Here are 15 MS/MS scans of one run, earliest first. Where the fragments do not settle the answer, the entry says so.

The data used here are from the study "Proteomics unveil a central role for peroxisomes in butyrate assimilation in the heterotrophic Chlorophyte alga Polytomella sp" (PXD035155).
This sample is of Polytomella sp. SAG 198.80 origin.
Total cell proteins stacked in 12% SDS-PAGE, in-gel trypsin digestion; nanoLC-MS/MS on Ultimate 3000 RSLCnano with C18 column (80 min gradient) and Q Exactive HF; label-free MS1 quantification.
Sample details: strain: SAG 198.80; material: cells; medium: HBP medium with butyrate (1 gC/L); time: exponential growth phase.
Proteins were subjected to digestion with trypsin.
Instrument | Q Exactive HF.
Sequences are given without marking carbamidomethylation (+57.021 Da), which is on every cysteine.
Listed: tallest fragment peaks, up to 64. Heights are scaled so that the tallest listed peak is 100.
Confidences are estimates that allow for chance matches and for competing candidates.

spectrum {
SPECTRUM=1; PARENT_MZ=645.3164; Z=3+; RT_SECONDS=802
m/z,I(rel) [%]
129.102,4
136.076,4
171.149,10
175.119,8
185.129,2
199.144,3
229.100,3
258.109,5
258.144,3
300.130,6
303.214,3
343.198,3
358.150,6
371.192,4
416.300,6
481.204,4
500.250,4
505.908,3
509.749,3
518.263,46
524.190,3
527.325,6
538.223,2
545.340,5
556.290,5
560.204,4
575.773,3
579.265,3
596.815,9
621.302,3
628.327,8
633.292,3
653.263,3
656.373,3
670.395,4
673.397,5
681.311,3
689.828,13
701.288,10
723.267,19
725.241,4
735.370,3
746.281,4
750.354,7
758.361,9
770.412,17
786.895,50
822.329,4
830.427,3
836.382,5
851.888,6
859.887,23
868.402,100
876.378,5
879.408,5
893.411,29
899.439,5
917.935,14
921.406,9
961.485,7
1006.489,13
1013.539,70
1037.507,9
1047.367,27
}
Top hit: VVYGHLDDPENQELKR and a sodium ion in place of a proton (+21.982 Da), position not fixed by the fragments
Certainty: fairly high
Peak assignments:
ion	m/z
y14^2	868.402
y8	1013.539
a8	893.411
y14-NH3^2	859.887
y6-NH3	770.412
y15^2	917.935
y11^2	689.828
a2	171.149
b8	921.406
y12^2	758.361
y1	175.119
int YGH	358.150
y4-H2O	527.325
y3	416.300
int QE	258.109
y4	545.340
y5	673.397
b5	556.290
Y immonium	136.076
int QEL	371.192
y10^2	633.292
y11-NH3^2	681.311
b2	199.144
y9^2	575.773
y2	303.214
y5-NH3	656.373

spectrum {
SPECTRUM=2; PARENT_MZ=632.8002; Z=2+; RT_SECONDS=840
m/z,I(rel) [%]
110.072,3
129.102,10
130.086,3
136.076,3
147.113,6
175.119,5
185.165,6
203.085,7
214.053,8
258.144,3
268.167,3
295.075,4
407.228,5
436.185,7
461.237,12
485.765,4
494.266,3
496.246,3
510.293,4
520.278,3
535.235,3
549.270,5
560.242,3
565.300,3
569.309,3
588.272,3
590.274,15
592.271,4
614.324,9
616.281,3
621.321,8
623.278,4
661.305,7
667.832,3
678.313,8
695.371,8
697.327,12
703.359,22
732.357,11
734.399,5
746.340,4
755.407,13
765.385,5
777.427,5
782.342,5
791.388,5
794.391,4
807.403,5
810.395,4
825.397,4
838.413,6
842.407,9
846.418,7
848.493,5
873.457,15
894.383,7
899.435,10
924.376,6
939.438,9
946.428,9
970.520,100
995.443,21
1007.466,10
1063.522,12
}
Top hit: QQSELEICEK at M+1
Certainty: fairly high
Peak assignments:
ion	m/z
y8	1007.466
y1-H2O	129.102
y5	678.313
y3	436.185
y1	147.113
y4	549.270
y6	791.388
b7-H2O	810.395
y1-NH3	130.086
y2-H2O	258.144

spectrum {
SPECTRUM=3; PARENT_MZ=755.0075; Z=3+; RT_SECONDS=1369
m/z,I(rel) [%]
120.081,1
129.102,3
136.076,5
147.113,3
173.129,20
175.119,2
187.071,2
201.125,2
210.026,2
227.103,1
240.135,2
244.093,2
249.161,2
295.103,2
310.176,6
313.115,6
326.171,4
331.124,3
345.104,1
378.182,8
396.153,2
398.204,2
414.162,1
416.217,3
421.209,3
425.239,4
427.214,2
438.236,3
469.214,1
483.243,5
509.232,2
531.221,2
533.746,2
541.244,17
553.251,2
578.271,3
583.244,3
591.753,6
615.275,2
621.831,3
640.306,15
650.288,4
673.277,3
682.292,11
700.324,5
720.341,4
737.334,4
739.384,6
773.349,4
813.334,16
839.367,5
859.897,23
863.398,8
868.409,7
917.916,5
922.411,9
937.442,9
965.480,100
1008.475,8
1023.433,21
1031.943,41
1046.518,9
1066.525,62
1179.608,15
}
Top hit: TVNN(+0.98)DHDRFQATYFDQYK
Certainty: low
Could also be: TVN(+0.98)NDHDRFQATYFDQYK [low]
The site of the modification is ambiguous.
Peak assignments (first sequence):
ion	m/z
y16^2	1031.943
y13^2	859.897
y16-NH3^2	1023.433
a2	173.129
b6	682.292
y6	863.398
y2	310.176
y5	700.324
Y immonium	136.076
b11^2	650.288
b13-H2O^2	773.349
y3-NH3	421.209
y1-H2O	129.102
y3	438.236
y1	147.113
y8-H2O^2	509.232
b2	201.125
F immonium	120.081
int NN(+0.98)D	345.104

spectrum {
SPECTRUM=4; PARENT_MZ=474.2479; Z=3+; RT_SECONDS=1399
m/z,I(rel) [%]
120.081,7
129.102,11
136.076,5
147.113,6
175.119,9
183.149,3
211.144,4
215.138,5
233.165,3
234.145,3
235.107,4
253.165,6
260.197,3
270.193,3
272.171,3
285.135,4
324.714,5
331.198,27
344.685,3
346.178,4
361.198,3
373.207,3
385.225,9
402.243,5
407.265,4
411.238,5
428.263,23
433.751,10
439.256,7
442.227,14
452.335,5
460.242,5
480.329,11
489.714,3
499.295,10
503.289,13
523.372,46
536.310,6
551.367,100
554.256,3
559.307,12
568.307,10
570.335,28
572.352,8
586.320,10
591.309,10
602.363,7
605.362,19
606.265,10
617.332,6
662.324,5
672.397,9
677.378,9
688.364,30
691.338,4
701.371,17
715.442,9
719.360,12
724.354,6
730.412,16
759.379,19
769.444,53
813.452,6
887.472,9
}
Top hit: FHTGYLMAAPGVR at M+1
Certainty: high
Peak assignments:
ion	m/z
y6	570.335
y4	428.263
y7	701.371
b6	719.360
y11^2	568.307
b5	606.265
y5	499.295
y1	175.119
F immonium	120.081
y4-NH3	411.238
Y immonium	136.076
b2	285.135

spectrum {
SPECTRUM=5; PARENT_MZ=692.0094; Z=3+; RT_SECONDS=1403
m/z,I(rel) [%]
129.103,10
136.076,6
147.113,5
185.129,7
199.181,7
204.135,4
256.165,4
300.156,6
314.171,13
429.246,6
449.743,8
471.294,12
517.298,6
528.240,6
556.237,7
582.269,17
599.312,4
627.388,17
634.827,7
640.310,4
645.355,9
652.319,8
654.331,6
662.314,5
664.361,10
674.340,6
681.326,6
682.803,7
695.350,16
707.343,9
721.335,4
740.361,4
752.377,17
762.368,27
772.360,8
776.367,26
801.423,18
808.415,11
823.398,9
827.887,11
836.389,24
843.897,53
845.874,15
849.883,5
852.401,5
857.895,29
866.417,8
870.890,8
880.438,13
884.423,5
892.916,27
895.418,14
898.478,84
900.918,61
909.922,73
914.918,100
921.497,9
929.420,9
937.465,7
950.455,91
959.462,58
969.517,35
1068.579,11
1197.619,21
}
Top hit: unknown

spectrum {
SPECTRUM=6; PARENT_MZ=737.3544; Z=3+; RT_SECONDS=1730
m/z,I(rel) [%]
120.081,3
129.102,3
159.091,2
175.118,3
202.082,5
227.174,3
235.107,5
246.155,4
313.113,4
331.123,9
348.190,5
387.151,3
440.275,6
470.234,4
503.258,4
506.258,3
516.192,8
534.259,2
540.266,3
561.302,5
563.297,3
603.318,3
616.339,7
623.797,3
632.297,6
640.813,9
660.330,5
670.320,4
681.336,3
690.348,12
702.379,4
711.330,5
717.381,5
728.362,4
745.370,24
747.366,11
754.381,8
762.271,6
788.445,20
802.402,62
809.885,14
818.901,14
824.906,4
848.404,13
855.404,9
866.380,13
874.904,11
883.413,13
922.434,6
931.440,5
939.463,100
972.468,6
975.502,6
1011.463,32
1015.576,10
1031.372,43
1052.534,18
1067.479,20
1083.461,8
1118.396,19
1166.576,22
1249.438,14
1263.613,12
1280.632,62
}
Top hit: NSELEEQVNNLHGEIQEAR at M+1
Certainty: high
Peak assignments:
ion	m/z
y8	939.463
y11	1280.632
y7	802.402
y6	745.370
y10	1166.576
y9	1052.534
y14^2	818.901
y14-H2O^2	809.885
y15^2	883.413
y11-NH3	1263.613
y12^2	690.348
y15-NH3^2	874.904
y11^2	640.813
b3	331.123
y13^2	754.381
y5	616.339
y11-NH3^2	632.297
y8-NH3	922.434
y16-NH3^2	931.440
b2	202.082
y6-NH3	728.362
b3-H2O	313.113
y8^2	470.234
y4	503.258
y2	246.155
y1	175.118
y12-H2O^2	681.336
int EEQ	387.151

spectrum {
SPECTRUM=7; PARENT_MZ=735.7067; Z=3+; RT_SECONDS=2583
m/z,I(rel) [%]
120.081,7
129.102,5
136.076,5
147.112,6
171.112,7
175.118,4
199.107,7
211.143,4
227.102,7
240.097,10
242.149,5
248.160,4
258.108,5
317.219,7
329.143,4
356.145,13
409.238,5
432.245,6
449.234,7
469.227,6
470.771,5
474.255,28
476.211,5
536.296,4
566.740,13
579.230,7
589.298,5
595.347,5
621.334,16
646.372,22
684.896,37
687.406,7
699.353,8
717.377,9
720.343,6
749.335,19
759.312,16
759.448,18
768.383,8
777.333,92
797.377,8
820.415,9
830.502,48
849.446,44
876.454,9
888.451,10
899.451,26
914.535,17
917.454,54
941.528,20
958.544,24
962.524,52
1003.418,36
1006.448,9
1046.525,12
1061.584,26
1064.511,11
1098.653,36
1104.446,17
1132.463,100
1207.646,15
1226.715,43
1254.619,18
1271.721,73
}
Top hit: CFRDPTPEELQALTLDGIK at M+2
Certainty: high
Peak assignments:
ion	m/z
b9	1132.463
b6	777.333
y8	830.502
b8	1003.418
y9	958.544
y6	646.372
y9-NH3	941.528
a6	749.335
y7	759.448
b6-H2O	759.312
int PEE	356.145
b9^2	566.740
y3	317.219
b4	579.230
F immonium	120.081
int PEEL	469.227
y4	432.245
y1	147.112
y1-H2O	129.102
y9-H2O^2	470.771

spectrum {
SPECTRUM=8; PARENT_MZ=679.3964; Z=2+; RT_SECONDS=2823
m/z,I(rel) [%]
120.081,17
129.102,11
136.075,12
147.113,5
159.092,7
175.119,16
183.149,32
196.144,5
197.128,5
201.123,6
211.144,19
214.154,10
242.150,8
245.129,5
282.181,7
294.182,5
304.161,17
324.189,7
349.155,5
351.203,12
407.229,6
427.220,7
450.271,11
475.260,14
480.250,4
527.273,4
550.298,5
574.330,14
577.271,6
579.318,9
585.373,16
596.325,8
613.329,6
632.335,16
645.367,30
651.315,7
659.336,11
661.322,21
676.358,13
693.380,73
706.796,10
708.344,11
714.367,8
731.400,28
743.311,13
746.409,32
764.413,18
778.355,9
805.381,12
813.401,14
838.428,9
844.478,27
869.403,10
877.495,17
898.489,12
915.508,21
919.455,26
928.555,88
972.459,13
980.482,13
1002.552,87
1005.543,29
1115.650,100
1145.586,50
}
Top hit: QILSAIVSQIER at M+1
Certainty: high
Peak assignments:
ion	m/z
y10	1115.650
y9	1002.552
y6	731.400
y7	844.478
y8	915.508
y2	304.161
y5	632.335
y1	175.119
y8-NH3	898.489
a2	214.154
b2	242.150
y6-NH3	714.367

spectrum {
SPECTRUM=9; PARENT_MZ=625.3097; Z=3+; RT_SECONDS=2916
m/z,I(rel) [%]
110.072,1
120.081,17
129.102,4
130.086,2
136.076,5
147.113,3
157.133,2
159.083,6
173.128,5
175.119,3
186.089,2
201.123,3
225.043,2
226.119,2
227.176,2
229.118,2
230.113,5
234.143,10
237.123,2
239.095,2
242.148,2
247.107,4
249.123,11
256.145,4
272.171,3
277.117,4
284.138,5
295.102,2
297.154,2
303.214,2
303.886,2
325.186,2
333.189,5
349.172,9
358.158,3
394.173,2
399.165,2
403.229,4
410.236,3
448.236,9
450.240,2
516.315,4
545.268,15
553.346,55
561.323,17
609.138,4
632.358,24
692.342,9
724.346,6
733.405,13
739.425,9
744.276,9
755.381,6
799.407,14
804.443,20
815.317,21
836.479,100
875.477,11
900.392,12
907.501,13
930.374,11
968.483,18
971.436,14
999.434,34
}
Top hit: FENTTEALAAATALVDSK plus a sodium ion in place of a proton (+21.982 Da), site not determined
Certainty: fairly high
Peak assignments:
ion	m/z
b9	999.434
y6	632.358
b7	815.317
y8	804.443
y5	561.323
F immonium	120.081
y16^2	799.407
a9	971.436
y7	733.405
y9	875.477
a2	249.123
y2	234.143
y3	349.172
b6	744.276
y4	448.236
b2	277.117
y1-H2O	129.102
y1	147.113
y1-NH3	130.086

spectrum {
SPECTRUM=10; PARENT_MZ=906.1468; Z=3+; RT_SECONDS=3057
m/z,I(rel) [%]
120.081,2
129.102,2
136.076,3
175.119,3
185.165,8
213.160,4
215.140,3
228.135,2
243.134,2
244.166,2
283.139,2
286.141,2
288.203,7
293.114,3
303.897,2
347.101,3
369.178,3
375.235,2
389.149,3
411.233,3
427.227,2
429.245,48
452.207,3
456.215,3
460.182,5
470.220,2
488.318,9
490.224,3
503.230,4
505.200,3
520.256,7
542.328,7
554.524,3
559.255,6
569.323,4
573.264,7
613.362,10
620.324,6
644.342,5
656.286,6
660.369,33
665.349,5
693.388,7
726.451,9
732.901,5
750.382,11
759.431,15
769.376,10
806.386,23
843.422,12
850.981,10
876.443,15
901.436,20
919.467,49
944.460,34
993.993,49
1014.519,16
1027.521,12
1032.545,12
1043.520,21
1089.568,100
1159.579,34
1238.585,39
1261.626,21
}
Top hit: IVADCLIDDVKDKEFDLIALPGGAK at M+1
Certainty: fairly high
Peak assignments:
ion	m/z
y5	429.245
b18-NH3^2	1043.520
y7	613.362
y16^2	850.981
y8	726.451
a2	185.165
y6	542.328
b5	559.255
b2	213.160
F immonium	120.081
y1-H2O	129.102

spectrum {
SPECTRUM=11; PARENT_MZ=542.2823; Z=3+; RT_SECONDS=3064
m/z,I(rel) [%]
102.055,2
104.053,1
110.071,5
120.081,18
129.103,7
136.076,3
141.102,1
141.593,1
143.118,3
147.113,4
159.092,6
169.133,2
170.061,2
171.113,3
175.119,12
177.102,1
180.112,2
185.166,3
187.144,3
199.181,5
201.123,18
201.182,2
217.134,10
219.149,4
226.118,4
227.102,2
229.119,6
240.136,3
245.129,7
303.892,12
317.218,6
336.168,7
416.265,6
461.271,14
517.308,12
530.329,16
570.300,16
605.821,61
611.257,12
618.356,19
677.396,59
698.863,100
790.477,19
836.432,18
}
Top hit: DIWAVETVATTLQR, carrying a sodium ion in place of a proton (+21.982 Da) at an undetermined site
Certainty: fairly high
Peak assignments:
ion	m/z
y12^2	698.863
y11^2	605.821
y5	618.356
a2	201.123
y10^2	570.300
y1	175.119
y4	517.308
y3	416.265
W immonium	159.092
b2	229.119
int AV	171.113
int AV-CO	143.118

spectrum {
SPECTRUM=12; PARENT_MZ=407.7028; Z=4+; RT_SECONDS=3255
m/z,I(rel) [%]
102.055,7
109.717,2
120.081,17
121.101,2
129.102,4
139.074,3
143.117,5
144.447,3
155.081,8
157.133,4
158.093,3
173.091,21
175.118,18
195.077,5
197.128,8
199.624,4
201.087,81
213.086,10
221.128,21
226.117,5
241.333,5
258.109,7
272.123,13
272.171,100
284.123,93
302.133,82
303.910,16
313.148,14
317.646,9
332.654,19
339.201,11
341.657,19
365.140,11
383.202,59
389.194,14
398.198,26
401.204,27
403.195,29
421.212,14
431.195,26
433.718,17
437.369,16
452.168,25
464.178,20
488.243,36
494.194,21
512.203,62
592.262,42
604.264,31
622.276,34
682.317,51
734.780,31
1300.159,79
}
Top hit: AETFLAEALGLSEPR + an aluminium ion in place of three protons (+23.958 Da) (site open)
Certainty: fairly high
Peak assignments:
ion	m/z
y2	272.171
b3-H2O	284.123
b3	302.133
b2	201.087
y4	512.203
precursor-H2O^4	403.195
y7^2	398.198
b4-H2O	431.195
a2	173.091
y4-H2O	494.194
y6^2	341.657
y6-H2O^2	332.654
y1	175.118
y8^2	433.718
F immonium	120.081
y5^2	313.148
y7-H2O^2	389.194
int AEA	272.123
E immonium	102.055
y1-NH3	158.093

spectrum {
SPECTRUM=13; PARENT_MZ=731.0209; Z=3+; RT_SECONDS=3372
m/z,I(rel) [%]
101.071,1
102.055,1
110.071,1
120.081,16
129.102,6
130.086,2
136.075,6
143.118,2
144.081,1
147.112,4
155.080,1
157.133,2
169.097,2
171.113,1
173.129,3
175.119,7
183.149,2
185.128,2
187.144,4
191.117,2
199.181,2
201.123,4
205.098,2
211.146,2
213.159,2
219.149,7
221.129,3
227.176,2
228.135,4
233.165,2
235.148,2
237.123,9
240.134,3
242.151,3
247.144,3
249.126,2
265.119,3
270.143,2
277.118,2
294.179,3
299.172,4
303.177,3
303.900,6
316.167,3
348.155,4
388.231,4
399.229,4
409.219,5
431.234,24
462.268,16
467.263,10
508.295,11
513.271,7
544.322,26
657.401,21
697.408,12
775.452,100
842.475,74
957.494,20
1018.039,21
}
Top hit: TYTFEELSDNFGQLIQQR at M+2
Certainty: medium
Could also be: TYTFEELSDN(+0.98)FGQLIQQR at M+1 [very low]
The extra dalton could be deamidation or an isotope peak.
Peak assignments (first sequence):
ion	m/z
y7	842.475
y4	544.322
y3	431.234
y5	657.401
F immonium	120.081
a2	237.123
y1	175.119
Y immonium	136.075
int GQL	299.172
b3-H2O	348.155
y2	303.177
b2	265.119
E immonium	102.055
Q immonium	101.071

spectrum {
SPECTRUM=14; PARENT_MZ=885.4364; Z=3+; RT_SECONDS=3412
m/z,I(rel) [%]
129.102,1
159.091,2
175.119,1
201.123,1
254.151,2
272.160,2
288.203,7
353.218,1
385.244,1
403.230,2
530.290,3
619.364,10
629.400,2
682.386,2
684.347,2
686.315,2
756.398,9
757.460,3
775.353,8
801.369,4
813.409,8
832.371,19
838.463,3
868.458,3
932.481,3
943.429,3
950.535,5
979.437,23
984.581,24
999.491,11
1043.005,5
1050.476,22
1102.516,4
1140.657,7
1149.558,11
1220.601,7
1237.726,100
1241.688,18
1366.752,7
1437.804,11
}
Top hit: SIAIFESAPTETWAVAFGPSTEEGR at M+1
Certainty: fairly high
Peak assignments:
ion	m/z
y9	979.437
y10	1050.476
y8	832.371
y11	1149.558
y7	775.353
y12	1220.601
b3	272.160
int PTETWA	686.315
b3-H2O	254.151
W immonium	159.091
b2	201.123
y1	175.119
b4	385.244

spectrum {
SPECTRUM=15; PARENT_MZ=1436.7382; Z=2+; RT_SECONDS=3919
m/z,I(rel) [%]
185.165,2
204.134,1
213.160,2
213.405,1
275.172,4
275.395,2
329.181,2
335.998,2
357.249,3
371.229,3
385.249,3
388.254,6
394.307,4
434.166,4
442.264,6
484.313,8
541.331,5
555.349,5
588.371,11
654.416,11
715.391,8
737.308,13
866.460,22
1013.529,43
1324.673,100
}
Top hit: IVITGLGLCSVFGNDPDVFYDSLLAGK at M+2
Certainty: fairly high
Peak assignments:
ion	m/z
y12	1324.673
y9	1013.529
y8	866.460
int PDVFYD	737.308
b7	654.416
y6	588.371
b5	484.313
y4	388.254
y3	275.172
int FGND	434.166
y4-NH3	371.229
int TGLG	329.181
b2	213.160
a2	185.165
y2	204.134